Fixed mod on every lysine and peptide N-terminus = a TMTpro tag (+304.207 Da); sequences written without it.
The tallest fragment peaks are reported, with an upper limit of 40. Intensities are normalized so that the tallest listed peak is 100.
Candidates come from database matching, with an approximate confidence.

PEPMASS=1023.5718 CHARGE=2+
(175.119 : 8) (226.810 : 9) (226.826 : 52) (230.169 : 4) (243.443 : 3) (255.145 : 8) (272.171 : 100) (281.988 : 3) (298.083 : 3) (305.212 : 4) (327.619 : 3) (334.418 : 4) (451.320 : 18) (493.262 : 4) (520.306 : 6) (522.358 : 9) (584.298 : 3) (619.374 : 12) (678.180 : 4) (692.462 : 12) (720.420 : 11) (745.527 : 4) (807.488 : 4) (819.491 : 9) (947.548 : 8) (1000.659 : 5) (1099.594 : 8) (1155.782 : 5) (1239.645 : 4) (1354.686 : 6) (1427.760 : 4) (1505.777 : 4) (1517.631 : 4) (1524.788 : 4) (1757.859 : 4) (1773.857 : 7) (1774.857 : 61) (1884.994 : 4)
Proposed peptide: SQVTVQYEN[Deamidated]GIAK (confidence 99%)
PTMs: deamidation on N9
Elemental formula: C78[13C]14H150N18[15N]4O29
Theoretical neutral mass: 2045.1290 Da
Error: +0.0 ppm
Matched intensity: 28%
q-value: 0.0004
Species: Bdellovibrio bacteriovorus
Peak assignments:
(175.119 : 8)[unassigned] (226.810 : 9)[unassigned] (226.826 : 52)[unassigned] (230.169 : 4)[unassigned] (243.443 : 3)[unassigned] (255.145 : 8)[unassigned] (272.171 : 100)[unassigned] (281.988 : 3)[unassigned] (298.083 : 3)[unassigned] (305.212 : 4)[whole tag] (327.619 : 3)[unassigned] (334.418 : 4)[unassigned] (451.320 : 18)[y1] (493.262 : 4)[unassigned] (520.306 : 6)[b2] (522.358 : 9)[y2] (584.298 : 3)[unassigned] (619.374 : 12)[b3] (678.180 : 4)[unassigned] (692.462 : 12)[y4] (720.420 : 11)[b4] (745.527 : 4)[unassigned] (807.488 : 4)[y5] (819.491 : 9)[b5] (947.548 : 8)[b6] (1000.659 : 5)[unassigned] (1099.594 : 8)[y7] (1155.782 : 5)[unassigned] (1239.645 : 4)[b8] (1354.686 : 6)[b9] (1427.760 : 4)[y10] (1505.777 : 4)[unassigned] (1517.631 : 4)[unassigned] (1524.788 : 4)[b11] (1757.859 : 4)[unassigned] (1773.857 : 7)[unassigned] (1774.857 : 61)[unassigned] (1884.994 : 4)[unassigned]

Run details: Peptides were produced with trypsin as the protease. The instrument in this experiment was Orbitrap Fusion Lumos.